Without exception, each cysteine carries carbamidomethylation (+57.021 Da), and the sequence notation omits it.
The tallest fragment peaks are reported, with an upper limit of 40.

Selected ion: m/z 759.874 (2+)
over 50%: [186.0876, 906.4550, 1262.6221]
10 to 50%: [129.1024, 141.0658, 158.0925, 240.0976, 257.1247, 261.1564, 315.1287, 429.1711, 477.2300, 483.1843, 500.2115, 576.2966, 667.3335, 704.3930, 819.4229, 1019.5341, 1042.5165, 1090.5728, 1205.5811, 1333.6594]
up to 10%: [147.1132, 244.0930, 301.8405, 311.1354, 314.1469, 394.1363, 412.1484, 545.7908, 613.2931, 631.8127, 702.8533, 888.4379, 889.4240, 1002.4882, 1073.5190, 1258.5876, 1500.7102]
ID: NAAGDAISDKVSENK
Match probability: 99%
Also possible: n/a
PTMs: none
Molecular formula: C61H103N19O26
Bond coverage: 13 of 14
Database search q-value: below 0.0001
Observed mass: 1517.733 Da
Peptide ends: one end was not made by the enzyme
Peak annotations:
129.1024: y_1-H2O
147.1132: y_1
158.0925: a_2
186.0876: b_2
240.0976: b_3-NH3
244.0930: internal-EN
257.1247: b_3
261.1564: y_2
314.1469: b_4
315.1287: internal-AAGD
412.1484: b_5-NH3
429.1711: b_5
477.2300: y_4
483.1843: b_6-NH3
500.2115: b_6
545.7908: y_10 2+
576.2966: y_5
613.2931: b_7
631.8127: y_12 2+
667.3335: y_13 2+
702.8533: y_14 2+
704.3930: y_6
819.4229: y_7
888.4379: y_8-H2O
889.4240: y_8-NH3
906.4550: y_8
1019.5341: y_9
1042.5165: b_11
1090.5728: y_10
1258.5876: b_13
1262.6221: y_12
1333.6594: y_13

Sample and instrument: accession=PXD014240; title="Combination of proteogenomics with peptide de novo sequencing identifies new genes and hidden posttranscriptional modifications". Source species: Sordaria macrospora. Sample details: strain: R19027 (wild type); genotype: wild type; genome: PRJNA391581; material: mycelium; time: 7 days; medium: BMM liquid medium; method: trypsin digestion, pH 8. Proteins were digested with trypsin.